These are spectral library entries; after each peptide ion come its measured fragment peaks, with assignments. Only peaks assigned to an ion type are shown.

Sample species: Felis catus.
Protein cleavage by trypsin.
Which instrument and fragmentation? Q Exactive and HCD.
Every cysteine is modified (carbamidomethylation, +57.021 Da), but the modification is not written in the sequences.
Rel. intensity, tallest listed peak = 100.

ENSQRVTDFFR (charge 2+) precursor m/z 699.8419
101.071 5 immonium Q
120.081 25 immonium F
158.093 10 y1-NH3
175.119 52 y1
216.098 3 a2
226.084 9 b2-H2O
244.093 7 b2
305.160 10 y2-NH3
313.115 5 b3-H2O
322.188 5 y2
469.256 100 y3
584.279 6 y4
626.811 4 y10-NH3++
635.321 24 y10++
685.330 11 y5
690.837 52 precursor-H2O++
691.335 53 precursor-NH3++
784.396 15 y6
912.419 5 b8-H2O
930.427 63 b8
1077.504 11 b9
1196.570 7 a10
1224.565 8 b10
Conf.: 99%

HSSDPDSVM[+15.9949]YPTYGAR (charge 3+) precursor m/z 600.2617
110.072 20 immonium H
136.076 50 immonium Y
175.119 13 y1
225.099 9 b2
247.110 4 internal VM[+15.9949]
303.177 6 y3
332.674 24 y6++
354.632 9 b7-H2O++
363.640 7 b7++
404.167 16 b8-H2O++
413.171 3 b8++
414.205 4 y7++
427.157 25 b4
466.241 11 y4
486.689 3 b9++
567.288 13 y5
639.237 14 b6
646.331 5 y6-H2O
664.341 100 y6
708.257 29 b7-H2O
726.269 26 b7
807.326 12 b8-H2O
825.335 19 b8
827.406 40 y7
908.368 5 b9-CH4SO
910.439 15 y8-CH4SO
954.357 3 b9-H2O
972.374 14 b9
974.440 16 y8
Conf.: 99%